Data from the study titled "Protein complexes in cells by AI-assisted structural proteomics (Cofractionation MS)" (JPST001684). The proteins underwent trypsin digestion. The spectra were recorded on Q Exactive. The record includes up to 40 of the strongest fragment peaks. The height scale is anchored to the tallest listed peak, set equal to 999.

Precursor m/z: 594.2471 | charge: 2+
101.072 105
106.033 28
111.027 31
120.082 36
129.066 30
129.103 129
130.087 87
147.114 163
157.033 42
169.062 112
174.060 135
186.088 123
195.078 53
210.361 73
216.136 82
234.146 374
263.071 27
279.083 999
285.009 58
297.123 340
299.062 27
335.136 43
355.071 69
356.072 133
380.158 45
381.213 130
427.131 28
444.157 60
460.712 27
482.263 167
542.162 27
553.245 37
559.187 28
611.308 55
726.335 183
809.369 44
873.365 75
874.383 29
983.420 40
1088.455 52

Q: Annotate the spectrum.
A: y1 +K at 147.11, y2 +S at 234.15, y3 +F at 381.21, y4 +T at 482.26, y5 +E at 611.31, y6 +D at 726.34, y7 +M(+15.99) at 873.37, y1-H2O at 129.10, y1-NH3 at 130.09, y2-H2O at 216.14, y7-CH4SO at 809.37, y8-H2O at 983.42, b2-H2O at 169.06, b3-H2O at 297.12, b4-H2O at 444.16, b5-H2O at 559.19, int. GQ at 186.09, int. M(+15.99)D at 263.07, Q immonium at 101.07, F immonium at 120.08

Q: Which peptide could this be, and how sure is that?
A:
1) EGQM(+15.99)DETFSK [almost certain, 99%]

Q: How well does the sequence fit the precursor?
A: Calc. m/z 594.2479, error -1.3 ppm.